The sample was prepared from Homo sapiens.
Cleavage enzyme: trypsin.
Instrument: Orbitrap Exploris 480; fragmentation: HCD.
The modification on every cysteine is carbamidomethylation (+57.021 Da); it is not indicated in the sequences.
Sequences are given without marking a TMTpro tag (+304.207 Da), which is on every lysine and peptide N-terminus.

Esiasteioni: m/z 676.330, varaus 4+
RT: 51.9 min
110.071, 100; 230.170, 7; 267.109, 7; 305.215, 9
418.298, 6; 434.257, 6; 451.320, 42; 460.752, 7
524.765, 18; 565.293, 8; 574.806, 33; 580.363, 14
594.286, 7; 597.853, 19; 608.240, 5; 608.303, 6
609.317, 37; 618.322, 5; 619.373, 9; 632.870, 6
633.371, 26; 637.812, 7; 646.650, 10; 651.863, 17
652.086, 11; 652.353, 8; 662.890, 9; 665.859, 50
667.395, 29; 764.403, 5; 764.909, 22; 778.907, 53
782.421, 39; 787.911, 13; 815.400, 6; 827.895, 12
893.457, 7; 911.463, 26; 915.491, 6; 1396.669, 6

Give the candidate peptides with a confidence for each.
ECLGRLDS(ph)LPEHEDSEK
Confidence: 0.99

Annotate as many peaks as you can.
451.320: y1, 580.363: y2, 667.395: y3, 782.421: y4, 911.463: y5, 524.765: y6 2+, 637.812: y8 2+, 434.257: b1, 594.286: b2, 460.752: b5 2+, 574.806: b7 2+, 827.895: b11 2+, 893.457: y5-H2O, 609.317: b8-H3PO4 2+, 665.859: b9-H3PO4 2+, 778.907: b11-H3PO4 2+, 267.109: internal-EH, 110.071: H immonium, 305.215: intact tag

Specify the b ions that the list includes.
b1, b2, b5, b7 and b11.

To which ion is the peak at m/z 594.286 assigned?
Ion: b2. m/z: 594.286. Corresponds to the first 2 residues (EC), charge 1+.

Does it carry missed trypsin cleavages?
1, located after R5.

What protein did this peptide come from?
RB1-inducible coiled-coil protein 1 (RB1CC1, Q8TDY2), residues 215 to 231.